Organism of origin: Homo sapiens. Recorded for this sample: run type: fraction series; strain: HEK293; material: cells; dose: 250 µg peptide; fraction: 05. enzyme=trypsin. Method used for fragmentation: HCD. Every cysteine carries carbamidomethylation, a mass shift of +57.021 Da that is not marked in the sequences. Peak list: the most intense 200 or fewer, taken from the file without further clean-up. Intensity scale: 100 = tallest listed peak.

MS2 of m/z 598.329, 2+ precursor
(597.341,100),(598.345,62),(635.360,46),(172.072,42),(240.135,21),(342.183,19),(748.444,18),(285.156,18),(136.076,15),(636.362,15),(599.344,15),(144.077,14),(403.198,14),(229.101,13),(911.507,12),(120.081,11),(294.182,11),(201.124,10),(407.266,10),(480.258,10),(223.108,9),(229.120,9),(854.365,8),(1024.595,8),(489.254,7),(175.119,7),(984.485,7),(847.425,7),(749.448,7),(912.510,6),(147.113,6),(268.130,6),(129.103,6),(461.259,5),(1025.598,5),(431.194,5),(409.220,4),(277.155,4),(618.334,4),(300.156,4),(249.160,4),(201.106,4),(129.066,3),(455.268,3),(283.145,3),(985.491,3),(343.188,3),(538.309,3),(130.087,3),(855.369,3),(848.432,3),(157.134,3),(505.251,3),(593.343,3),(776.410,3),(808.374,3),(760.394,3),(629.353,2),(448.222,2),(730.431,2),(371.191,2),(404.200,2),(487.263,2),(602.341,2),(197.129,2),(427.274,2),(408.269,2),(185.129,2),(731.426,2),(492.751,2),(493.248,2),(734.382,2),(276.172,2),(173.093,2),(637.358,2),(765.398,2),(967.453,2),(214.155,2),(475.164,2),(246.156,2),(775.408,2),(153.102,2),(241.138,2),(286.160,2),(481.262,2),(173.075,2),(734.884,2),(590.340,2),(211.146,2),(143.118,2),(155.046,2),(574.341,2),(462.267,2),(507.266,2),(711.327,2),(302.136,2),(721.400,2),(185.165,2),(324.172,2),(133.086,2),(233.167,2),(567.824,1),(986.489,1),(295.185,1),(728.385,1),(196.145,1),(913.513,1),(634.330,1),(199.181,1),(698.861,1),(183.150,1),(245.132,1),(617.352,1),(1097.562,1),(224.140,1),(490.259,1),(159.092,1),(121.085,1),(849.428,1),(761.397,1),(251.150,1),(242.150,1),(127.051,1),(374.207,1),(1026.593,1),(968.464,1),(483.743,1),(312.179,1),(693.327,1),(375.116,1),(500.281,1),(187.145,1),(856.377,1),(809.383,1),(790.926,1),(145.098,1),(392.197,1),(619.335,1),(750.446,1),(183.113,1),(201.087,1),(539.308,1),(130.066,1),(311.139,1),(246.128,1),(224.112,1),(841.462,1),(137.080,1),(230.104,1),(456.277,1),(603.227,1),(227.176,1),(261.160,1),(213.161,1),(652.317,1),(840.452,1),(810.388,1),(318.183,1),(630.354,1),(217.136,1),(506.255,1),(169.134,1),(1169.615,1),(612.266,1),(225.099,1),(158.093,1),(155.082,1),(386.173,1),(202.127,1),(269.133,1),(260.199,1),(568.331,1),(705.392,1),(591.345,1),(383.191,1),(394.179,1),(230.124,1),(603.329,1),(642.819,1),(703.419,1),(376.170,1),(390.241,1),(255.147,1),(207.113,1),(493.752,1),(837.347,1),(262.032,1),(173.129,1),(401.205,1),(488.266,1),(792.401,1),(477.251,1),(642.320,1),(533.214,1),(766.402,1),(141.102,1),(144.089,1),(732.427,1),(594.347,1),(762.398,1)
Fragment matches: 635.360 = y5, 172.072 = b1, 342.183 = int. LPM, 748.444 = y6, 285.156 = b2, 136.076 = Y immonium, 636.362 = y5 13C, 144.077 = a1, 229.101 = int. PM, 911.507 = y7, 120.081 = F immonium, 294.182 = y2, 407.266 = y3, 1024.595 = y8, 489.254 = int. PMLF, 749.448 = y6 13C, 912.510 = y7 13C, 147.113 = y1, 268.130 = b2-NH3, 129.103 = y1-H2O, 1025.598 = y8 13C, 431.194 = b3-NH3, 277.155 = y2-NH3, 618.334 = y5-NH3, 201.106 = int. PM-CO, 455.268 = int. LPML, 343.188 = int. LPM 13C, 538.309 = y4, 130.087 = y1-NH3, 505.251 = int. YLPM, 448.222 = b3, 408.269 = y3 13C, 276.172 = y2-H2O, 286.160 = b2 13C, 173.075 = b1 13C, 211.146 = int. LP, 233.167 = int. LF-CO, 295.185 = y2 13C, 913.513 = y7 13C2, 183.150 = int. LP-CO, 245.132 = int. ML, 490.259 = int. PMLF 13C, 121.085 = F immonium 13C, 374.207 = int. YLP, 1026.593 = y8 13C2, 619.335 = y5-NH3 13C, 750.446 = y6 13C2, 539.308 = y4 13C, 137.080 = Y immonium 13C, 230.104 = int. PM 13C, 261.160 = int. LF, 318.183 = y5 2+, 217.136 = int. ML-CO, 506.255 = int. YLPM 13C, 269.133 = b2-NH3 13C, 390.241 = y3-NH3
Leading candidate: (carb)-QLYLPMLFK (secure)
PTMs: carbamylation on the N-terminus | Elemental formula: C58H90N12O13S | Calculated mass: 1194.6471 Da | Matched intensity: 44% | Bonds covered: 8 of 8 | Neutral mass: 1194.643 Da
Probably mixed in: FYTAEVVLALDAIHSMGFIHR [z=4] - 175.119 = y1, 311.139 = b2, 312.179 = y2, 612.266 = b5, 629.353 = y5, 760.394 = y6, 847.425 = y7, 984.485 = y8, 1097.562 = y9